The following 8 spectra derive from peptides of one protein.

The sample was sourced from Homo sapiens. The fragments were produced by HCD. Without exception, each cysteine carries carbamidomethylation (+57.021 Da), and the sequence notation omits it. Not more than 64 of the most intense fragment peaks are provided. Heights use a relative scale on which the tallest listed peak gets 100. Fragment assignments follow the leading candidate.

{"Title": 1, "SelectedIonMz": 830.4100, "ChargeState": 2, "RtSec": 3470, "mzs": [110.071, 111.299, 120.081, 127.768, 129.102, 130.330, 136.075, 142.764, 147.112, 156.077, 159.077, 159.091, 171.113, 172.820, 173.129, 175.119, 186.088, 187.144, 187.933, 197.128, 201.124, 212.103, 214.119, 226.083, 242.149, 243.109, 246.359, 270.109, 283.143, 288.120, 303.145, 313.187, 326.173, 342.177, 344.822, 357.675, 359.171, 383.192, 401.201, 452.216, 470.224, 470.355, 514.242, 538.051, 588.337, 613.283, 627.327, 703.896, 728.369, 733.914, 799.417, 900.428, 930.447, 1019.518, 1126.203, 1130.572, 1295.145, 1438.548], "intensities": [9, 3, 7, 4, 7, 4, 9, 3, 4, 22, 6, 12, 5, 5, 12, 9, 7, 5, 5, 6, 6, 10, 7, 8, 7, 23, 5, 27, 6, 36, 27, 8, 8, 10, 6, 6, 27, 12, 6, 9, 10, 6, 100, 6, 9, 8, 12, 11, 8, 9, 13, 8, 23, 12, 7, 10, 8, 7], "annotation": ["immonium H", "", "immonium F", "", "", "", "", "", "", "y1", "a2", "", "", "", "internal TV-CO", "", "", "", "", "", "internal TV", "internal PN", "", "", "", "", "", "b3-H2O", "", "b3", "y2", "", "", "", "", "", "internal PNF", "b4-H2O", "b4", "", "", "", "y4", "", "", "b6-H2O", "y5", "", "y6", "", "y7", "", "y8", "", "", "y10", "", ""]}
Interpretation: DATLETVMATLPNFH
Chance of being right: 99%

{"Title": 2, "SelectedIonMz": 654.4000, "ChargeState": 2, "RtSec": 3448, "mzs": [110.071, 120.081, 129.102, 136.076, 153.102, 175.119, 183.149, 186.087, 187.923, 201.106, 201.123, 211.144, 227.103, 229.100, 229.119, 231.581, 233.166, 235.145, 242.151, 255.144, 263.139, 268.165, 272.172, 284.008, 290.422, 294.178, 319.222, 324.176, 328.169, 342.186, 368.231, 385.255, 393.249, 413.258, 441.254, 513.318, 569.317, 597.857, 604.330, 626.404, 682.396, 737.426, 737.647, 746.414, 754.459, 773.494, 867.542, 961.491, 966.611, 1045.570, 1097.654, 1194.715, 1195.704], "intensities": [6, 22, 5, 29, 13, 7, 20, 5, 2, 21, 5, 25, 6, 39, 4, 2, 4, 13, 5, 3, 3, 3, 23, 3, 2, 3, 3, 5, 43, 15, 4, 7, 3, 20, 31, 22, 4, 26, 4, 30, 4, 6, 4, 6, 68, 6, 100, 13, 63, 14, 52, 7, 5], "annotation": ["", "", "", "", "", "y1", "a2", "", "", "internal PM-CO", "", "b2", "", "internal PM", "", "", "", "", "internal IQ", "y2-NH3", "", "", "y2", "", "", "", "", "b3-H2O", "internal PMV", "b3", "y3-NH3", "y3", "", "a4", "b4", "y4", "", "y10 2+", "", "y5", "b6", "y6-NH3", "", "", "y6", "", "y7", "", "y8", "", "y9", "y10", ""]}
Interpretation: LPMVIQLQLPR
Chance of being right: 99%

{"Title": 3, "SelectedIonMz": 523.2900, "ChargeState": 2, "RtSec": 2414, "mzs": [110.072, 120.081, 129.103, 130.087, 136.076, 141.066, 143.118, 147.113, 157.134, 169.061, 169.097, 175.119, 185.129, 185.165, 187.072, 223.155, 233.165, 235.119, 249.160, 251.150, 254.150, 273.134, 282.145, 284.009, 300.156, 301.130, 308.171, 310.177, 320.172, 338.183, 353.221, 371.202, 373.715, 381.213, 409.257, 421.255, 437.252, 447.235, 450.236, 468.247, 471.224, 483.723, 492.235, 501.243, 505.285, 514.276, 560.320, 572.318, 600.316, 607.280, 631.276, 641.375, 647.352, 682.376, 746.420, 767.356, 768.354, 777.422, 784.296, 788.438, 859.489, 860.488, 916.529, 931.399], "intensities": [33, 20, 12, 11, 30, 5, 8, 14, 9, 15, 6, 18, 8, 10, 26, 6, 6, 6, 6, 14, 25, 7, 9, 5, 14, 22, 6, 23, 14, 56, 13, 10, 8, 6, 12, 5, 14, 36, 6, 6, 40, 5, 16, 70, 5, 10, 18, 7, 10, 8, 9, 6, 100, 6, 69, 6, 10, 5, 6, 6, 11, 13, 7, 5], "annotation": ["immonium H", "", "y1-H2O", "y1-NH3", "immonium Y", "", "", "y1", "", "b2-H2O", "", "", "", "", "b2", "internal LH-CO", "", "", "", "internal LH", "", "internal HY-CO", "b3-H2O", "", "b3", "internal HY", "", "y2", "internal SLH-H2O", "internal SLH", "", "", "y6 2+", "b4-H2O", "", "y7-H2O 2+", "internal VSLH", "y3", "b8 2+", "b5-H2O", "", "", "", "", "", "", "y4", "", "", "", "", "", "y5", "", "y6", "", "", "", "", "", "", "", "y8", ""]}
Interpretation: EGIVSLHYK
Chance of being right: 99%

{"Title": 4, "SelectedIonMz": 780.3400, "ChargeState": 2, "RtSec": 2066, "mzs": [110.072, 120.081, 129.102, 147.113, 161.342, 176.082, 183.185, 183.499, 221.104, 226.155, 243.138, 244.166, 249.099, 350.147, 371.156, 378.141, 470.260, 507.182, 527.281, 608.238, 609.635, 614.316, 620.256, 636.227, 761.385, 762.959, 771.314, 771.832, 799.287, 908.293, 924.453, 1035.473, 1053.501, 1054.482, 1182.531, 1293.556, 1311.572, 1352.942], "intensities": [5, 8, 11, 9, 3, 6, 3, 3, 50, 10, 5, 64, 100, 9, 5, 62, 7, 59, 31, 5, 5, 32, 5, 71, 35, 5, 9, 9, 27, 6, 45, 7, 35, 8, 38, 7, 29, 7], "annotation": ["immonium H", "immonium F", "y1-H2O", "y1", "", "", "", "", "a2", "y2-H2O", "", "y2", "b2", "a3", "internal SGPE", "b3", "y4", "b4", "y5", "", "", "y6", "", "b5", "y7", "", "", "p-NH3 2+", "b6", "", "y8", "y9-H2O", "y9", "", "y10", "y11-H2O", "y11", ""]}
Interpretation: [Gln->pyro-Glu]-QHEEEYFSGPEPK
Chance of being right: 99%

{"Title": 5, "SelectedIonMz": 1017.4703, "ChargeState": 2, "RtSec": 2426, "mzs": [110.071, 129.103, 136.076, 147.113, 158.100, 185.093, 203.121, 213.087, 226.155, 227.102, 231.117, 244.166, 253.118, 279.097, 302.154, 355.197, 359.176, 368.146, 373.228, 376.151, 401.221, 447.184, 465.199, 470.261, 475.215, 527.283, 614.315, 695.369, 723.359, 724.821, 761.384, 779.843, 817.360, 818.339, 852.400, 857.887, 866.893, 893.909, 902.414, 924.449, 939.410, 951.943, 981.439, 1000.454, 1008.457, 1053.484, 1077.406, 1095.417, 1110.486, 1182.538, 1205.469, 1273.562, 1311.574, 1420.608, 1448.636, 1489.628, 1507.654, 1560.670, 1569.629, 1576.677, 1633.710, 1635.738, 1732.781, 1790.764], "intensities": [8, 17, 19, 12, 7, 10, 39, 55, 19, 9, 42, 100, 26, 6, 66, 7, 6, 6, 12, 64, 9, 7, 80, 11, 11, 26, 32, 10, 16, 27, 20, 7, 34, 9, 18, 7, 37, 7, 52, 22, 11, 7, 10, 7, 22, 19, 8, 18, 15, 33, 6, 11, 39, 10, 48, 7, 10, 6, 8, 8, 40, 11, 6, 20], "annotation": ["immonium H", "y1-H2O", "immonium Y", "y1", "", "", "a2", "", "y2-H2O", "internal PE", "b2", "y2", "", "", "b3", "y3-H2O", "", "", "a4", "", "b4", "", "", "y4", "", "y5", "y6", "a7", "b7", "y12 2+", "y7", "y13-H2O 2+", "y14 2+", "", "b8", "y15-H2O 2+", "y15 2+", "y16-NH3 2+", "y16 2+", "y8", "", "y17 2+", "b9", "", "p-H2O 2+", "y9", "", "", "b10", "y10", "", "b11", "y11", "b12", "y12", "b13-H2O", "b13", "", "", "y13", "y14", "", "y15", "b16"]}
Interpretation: MVAVGQHEEEYFSGPEPK
Chance of being right: 99%

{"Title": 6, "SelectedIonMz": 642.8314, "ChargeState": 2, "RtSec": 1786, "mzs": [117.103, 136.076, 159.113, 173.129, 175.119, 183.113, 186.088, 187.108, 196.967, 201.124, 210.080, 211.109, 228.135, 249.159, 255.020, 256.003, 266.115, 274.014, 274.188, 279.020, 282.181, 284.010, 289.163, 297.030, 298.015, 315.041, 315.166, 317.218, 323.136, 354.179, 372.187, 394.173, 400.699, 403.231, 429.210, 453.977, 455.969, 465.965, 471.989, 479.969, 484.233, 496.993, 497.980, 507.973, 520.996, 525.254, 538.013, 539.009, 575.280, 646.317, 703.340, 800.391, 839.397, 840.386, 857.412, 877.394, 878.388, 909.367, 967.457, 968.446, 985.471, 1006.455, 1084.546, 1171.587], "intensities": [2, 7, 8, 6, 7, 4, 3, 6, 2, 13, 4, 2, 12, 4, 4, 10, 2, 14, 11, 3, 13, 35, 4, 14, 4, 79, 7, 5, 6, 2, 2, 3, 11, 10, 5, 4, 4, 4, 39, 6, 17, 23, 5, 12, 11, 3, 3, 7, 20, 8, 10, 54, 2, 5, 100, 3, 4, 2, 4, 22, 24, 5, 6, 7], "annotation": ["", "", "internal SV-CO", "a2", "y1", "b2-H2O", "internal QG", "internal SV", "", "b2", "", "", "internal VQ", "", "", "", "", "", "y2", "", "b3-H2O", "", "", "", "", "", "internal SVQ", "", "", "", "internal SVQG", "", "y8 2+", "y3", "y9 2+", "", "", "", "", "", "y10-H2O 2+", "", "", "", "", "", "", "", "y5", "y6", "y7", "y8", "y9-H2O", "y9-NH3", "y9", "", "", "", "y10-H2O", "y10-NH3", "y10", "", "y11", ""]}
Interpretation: ISVQGPGAGDEVR
Chance of being right: 99%

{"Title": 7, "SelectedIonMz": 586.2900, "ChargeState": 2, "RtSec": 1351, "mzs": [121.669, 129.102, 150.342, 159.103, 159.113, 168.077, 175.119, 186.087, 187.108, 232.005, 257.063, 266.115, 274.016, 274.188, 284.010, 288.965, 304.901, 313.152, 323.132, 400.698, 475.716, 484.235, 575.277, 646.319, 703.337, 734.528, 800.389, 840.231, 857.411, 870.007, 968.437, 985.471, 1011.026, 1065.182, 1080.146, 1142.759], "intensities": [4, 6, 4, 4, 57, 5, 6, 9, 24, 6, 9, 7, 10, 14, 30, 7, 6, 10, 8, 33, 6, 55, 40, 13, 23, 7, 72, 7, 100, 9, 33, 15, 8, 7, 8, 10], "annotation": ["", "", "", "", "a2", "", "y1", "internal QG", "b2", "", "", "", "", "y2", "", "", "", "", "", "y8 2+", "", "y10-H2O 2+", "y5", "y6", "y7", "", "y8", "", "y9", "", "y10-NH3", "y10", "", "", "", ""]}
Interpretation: SVQGPGAGDEVR
Chance of being right: 99%

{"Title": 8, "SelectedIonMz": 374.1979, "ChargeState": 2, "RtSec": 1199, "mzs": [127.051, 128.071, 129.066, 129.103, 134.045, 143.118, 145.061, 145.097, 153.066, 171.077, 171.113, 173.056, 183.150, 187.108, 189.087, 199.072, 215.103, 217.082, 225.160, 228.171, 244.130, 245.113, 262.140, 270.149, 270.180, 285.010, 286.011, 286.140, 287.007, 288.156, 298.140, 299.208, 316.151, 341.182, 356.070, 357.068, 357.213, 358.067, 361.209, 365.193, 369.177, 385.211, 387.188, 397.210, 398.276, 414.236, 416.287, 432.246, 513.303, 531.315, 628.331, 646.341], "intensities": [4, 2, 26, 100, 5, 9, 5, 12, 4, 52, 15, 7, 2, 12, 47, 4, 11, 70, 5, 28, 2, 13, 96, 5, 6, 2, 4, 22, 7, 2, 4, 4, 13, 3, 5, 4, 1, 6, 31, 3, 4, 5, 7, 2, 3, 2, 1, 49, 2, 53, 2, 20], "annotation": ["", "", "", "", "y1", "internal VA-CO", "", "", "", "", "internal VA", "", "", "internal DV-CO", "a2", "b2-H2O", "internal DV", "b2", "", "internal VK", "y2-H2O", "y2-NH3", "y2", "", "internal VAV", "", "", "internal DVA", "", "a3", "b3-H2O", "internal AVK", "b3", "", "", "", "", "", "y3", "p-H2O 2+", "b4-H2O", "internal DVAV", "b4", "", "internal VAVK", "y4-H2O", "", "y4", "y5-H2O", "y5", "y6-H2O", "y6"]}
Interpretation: TDVAVKD
Chance of being right: 99%

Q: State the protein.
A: Polyunsaturated fatty acid lipoxygenase ALOX15 (ALOX15, P16050).

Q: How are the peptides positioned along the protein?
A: ISVQGPGAGDEVR (81-93), SVQGPGAGDEVR (82-93), LPMVIQLQLPR (312-322), EGIVSLHYK (476-484), TDVAVKD (485-491), DATLETVMATLPNFH (570-584), MVAVGQHEEEYFSGPEPK (603-620), QHEEEYFSGPEPK (608-620).

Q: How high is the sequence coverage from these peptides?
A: They cover 11% of the protein, 73 of its 662 residues.